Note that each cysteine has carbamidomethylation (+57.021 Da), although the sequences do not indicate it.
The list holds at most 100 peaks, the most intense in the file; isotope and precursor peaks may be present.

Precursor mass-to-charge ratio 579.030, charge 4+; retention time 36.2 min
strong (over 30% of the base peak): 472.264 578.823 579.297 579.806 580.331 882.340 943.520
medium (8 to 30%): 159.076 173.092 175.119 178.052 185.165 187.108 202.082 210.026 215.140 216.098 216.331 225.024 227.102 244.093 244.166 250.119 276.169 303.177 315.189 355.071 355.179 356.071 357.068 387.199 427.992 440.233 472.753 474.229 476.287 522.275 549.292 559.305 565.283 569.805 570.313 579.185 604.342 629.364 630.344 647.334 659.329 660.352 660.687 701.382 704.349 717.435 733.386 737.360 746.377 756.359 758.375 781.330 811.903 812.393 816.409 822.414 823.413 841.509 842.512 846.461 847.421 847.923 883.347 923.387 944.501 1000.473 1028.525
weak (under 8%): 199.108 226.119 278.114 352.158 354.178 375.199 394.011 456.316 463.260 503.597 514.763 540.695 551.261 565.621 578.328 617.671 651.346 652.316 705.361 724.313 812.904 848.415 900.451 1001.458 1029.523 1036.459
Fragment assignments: 375.20 [y3] | 522.28 [y4] | 659.33 [y5] | 1028.53 [y10] | 514.76 [y10²⁺] | 647.33 [y12²⁺] | 811.90 [y15²⁺] | 847.42 [y16²⁺] | 565.28 [y16³⁺] | 244.09 [b3] | 216.10 [a3] | 565.62 [y16³⁺+i] | 847.92 [y16²⁺+i] | 1029.52 [y10+i]
Best hit: AGDVNYADVDHKGGGVVHFNNK
Assignment confidence: high
Runners-up: none in contention
PTMs: none; Chemical formula: C100H149N31O33; Theoretical neutral mass: 2312.0934 Da; Intensity explained: 12%; Backbone bonds with an ion: 8 of 21; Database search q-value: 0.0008; Protein's organism: Ectocarpus siliculosus; Observed mass: 2312.091 Da; Stretches of unproven order: A1-D3, V4-Y6, D8-D10, H11-K12, G13-V17, N20-K22

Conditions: This one is from Ectocarpus siliculosus. Sample details: strain: Ec32; material: histones from isolated nuclei; extract: acid-extracted histones, SDS-PAGE gel band, protease digest. The protein sample was treated with trypsin for digestion. Fragmentation by HCD; spectra measured on Q Exactive HF-X.